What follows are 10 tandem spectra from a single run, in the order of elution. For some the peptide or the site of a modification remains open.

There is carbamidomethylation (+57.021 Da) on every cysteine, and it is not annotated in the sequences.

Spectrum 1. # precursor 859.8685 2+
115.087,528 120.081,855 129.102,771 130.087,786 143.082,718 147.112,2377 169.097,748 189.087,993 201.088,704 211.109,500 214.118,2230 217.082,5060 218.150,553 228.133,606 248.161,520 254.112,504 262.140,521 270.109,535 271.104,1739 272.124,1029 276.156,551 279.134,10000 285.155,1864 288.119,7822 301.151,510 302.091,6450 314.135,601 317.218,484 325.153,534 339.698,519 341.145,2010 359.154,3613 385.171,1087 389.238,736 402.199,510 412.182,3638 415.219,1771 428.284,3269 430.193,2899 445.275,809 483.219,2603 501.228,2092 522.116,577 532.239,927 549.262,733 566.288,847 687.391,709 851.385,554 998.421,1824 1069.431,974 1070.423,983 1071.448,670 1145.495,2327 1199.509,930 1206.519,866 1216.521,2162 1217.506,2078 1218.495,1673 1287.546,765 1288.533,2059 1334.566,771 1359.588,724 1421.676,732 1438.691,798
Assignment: unassigned
Measured neutral mass: 1717.722 Da

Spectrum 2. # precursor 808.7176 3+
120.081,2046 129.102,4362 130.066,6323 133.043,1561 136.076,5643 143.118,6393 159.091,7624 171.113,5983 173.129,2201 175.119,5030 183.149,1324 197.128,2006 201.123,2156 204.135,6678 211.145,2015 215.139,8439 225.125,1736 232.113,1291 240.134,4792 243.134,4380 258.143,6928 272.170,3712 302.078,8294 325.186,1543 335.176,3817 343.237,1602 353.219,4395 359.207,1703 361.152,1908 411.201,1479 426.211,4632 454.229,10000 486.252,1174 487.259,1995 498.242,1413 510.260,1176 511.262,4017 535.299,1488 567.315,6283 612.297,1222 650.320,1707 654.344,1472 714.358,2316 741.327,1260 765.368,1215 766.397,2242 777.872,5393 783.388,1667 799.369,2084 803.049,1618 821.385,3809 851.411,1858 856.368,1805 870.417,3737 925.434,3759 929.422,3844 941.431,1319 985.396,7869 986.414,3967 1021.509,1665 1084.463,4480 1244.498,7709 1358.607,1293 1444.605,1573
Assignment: no reliable match
Measured neutral mass: 2423.131 Da
A peptide near this m/z would explain some peaks: AVSLCVEDQDYMGK [z=2] - b2 171.113, y2 204.135, b3 258.143, y3 335.176, y4 498.242, y6 741.327, y8 985.396, y9 1084.463, y10 1244.498, y12 1444.605

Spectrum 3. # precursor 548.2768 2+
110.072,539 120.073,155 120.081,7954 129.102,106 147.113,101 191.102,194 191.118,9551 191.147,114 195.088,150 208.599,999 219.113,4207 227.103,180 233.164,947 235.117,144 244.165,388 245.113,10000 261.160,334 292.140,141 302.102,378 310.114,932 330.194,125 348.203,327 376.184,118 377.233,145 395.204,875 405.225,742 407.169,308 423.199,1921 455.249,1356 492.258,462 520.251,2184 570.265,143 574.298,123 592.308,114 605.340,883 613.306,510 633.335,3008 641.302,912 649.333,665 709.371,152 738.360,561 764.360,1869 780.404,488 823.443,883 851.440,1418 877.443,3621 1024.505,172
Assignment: AFLDQLCTK, 0.75 / other, 0.25
Measured neutral mass: 1094.539 Da
What each peak is:
120.081: immonium F
129.102: y1-18
147.113: y1
191.118: a2
219.113: b2
233.164: FL-28 internal
261.160: FL internal
376.184: FLD internal
649.333: y5
764.360: y6
877.443: y7
1024.505: y8

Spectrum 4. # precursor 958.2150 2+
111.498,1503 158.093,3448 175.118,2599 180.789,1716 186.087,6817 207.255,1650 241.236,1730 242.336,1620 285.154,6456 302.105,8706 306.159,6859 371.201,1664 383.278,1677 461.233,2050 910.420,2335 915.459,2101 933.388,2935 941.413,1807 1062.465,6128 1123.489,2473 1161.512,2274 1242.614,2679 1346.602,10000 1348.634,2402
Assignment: unidentified
Measured neutral mass: 1914.415 Da

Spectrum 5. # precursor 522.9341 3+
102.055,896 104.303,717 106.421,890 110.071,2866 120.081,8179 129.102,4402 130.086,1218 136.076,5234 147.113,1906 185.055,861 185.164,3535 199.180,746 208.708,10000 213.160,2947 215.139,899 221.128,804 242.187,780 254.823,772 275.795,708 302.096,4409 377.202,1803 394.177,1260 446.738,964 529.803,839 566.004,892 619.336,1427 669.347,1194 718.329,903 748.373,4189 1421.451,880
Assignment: EKTLEFAEELTEK, 0.90
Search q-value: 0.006; Measured neutral mass: 1565.780 Da
What each peak is:
102.055: a1
120.081: immonium F
129.102: y1-18
130.086: y1-17
147.113: y1
377.202: y3
619.336: y5
748.373: b6

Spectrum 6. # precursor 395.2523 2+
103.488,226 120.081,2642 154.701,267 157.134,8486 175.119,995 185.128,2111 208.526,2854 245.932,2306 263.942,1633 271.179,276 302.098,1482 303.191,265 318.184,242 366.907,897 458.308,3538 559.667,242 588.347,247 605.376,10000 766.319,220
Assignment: AIFGLLR, 0.65 / other, 0.35
Measured neutral mass: 788.490 Da
What each peak is:
120.081: immonium F
157.134: a2
175.119: y1
185.128: b2
271.179: y2-17
303.191: y5^2
458.308: y4
588.347: y5-17
605.376: y5

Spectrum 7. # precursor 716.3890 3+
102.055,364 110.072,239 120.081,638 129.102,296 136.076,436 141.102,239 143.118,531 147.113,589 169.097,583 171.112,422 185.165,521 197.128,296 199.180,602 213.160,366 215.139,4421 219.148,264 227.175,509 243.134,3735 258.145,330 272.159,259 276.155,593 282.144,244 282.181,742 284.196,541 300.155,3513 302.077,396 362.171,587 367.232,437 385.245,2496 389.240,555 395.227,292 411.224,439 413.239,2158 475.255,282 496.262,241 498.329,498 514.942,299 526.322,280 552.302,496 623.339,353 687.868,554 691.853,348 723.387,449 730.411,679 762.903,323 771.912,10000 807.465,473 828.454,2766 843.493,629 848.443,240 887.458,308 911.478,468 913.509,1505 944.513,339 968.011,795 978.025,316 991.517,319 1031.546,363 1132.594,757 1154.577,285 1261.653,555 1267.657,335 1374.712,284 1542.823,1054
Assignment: not identified
Measured neutral mass: 2146.145 Da

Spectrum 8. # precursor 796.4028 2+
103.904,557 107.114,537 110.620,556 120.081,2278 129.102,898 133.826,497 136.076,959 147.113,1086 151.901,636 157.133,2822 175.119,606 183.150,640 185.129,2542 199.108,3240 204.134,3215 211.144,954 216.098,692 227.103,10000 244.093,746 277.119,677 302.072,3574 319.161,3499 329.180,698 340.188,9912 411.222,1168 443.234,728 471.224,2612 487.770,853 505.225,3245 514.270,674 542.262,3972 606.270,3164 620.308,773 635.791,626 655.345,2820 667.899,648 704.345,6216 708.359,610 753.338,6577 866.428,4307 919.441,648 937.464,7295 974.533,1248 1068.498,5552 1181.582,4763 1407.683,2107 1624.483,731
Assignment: unassigned
Measured neutral mass: 1590.791 Da

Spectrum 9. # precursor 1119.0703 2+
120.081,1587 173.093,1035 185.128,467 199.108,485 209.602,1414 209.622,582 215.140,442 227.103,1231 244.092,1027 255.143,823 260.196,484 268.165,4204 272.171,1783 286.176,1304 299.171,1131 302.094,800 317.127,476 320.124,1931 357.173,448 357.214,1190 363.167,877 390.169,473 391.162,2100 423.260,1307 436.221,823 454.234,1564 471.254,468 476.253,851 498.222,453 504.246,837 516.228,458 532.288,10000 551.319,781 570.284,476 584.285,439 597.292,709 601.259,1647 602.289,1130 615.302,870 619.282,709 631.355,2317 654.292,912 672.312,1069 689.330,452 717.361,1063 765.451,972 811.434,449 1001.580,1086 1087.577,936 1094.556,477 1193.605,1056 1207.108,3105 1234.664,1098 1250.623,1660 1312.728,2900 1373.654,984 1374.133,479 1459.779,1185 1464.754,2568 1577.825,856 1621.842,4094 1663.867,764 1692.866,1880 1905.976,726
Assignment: unassigned
Measured neutral mass: 2236.126 Da

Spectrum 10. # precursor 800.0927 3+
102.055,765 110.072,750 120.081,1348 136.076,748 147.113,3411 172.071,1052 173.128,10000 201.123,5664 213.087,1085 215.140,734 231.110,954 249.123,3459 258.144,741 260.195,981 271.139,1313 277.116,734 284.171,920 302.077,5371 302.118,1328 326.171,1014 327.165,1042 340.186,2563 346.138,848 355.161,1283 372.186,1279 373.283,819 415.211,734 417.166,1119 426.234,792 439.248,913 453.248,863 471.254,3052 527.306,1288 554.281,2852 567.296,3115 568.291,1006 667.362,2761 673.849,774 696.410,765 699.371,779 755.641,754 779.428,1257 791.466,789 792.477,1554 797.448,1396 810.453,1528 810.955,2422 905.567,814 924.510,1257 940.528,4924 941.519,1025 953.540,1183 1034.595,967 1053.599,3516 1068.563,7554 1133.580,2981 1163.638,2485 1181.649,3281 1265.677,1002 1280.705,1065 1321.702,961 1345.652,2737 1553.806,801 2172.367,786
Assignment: LRPPFSLEIPDPQEYLELNK, 0.40 / LRPPFSLELPDPQEYLELNK, 0.40 / other, 0.20
Measured neutral mass: 2397.256 Da
What each peak is, taking the likeliest candidate:
102.055: immonium E
120.081: immonium F
136.076: immonium Y
147.113: y1
326.171: IPD internal
340.186: EIP internal
355.161: PQE internal
527.306: b9^2
567.296: y9^2
779.428: y6
940.528: b8
1053.599: b9
1133.580: y9
1265.677: b11
1345.652: y11

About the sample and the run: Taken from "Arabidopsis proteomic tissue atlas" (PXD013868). The material is from Arabidopsis thaliana. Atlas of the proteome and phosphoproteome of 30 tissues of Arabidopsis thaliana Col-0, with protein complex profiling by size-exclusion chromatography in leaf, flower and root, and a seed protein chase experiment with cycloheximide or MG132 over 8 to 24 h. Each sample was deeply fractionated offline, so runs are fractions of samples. Sample conditions: strain: Columbia-0; genotype: wild type. Digestion of the proteins employed trypsin. Mass spectrometer: Q Exactive HF. Fragmentation method: HCD.